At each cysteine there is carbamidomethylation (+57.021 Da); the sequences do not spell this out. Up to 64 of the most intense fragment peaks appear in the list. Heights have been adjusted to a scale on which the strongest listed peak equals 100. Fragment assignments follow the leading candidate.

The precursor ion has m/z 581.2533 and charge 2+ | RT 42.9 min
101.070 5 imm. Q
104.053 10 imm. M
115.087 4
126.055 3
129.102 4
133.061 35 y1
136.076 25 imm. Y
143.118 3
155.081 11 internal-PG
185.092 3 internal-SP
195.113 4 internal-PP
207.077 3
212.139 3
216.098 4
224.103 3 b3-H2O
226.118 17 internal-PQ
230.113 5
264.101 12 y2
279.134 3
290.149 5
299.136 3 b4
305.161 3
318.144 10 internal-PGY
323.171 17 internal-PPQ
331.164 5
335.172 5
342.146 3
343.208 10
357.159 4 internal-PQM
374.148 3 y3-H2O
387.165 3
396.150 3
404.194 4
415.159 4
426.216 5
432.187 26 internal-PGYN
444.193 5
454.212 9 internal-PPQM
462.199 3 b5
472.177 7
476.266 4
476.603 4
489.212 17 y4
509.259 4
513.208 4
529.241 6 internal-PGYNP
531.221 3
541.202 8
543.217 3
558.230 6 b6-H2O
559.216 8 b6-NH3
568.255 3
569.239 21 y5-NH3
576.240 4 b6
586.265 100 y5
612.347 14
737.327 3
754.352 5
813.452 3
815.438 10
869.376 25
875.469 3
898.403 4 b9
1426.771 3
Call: GSPGYNPPQMN
Posterior probability: 0.99
Chemical formula: C49H72N14O17S
Calculated monoisotopic mass: 1160.4921 Da
Bond coverage: 6 of 10
Protein: Galectin-4 (Lgals4, Q8K419)
Location: 171-181
Residues whose order the peaks leave open: G1-G4, P8-Q9

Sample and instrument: Origin (species): Mus musculus. The peptides under study were measured in the absence of a protease digestion step. Measured on Q Exactive.